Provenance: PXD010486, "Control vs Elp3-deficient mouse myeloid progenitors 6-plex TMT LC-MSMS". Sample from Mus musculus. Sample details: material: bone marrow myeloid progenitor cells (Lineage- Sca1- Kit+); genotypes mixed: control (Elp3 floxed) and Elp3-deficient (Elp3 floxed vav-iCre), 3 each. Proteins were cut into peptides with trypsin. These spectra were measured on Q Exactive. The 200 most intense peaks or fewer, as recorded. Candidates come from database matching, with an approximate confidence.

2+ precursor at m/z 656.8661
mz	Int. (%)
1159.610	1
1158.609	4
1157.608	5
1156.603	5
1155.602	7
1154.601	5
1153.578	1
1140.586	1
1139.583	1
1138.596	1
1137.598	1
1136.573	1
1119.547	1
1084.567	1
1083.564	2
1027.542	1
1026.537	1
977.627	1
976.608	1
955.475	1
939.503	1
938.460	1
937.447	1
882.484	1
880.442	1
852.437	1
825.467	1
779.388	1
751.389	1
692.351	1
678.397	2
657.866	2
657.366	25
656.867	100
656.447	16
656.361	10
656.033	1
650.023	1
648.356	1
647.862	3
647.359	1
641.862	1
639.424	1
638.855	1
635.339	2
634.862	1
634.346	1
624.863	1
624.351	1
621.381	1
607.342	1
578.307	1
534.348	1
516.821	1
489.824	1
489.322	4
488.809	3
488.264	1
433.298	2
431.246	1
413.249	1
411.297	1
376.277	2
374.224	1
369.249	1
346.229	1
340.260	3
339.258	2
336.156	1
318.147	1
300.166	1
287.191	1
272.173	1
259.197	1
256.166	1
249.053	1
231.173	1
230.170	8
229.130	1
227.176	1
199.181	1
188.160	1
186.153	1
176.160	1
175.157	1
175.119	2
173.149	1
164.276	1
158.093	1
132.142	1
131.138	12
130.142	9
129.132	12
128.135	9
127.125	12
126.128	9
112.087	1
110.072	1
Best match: (+229.16)-GSGGFGSTGK(+229.16)
ID confidence: 0.99
Modified residues: a TMT 6/10/11-plex tag on the N-terminus and a TMT 6/10/11-plex tag on K10; Molecular formula: C51[13C]8H95N13[15N]2O18; Error: -0.9 ppm; Share of listed intensity explained: 71%; Bonds covered: 9 of 9; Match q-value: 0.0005; Protein match: Deoxyuridine 5'-triphosphate nucleotidohydrolase (Dut, Q9CQ43); Residues: 152-161; Order not fixed by the main ion series: none
Fragment ions: 656.867 precursor²⁺, 657.366 precursor²⁺ 13C, 131.138 reporter ion, 129.132 reporter ion, 127.125 reporter ion, 128.135 reporter ion, 126.128 reporter ion, 130.142 reporter ion, 230.170 cleaved tag, 647.862 precursor-H2O²⁺, 678.397 y5, 376.277 y1, 433.298 y2, 635.339 b5, 657.866 precursor²⁺ 13C2, 607.342 a5, 374.224 b2, 779.388 b7, 534.348 y3, 692.351 b6, 488.264 b4, 825.467 y6, 287.191 b1, 882.484 y7, 939.503 y8, 880.442 b8, 621.381 y4, 1026.537 y9, 431.246 b3, 937.447 b9, 346.229 a2, 751.389 a7, 231.173 cleaved tag 13C, 259.197 a1, 852.437 a8, 1027.542 y9 13C, 132.142 reporter ion 13C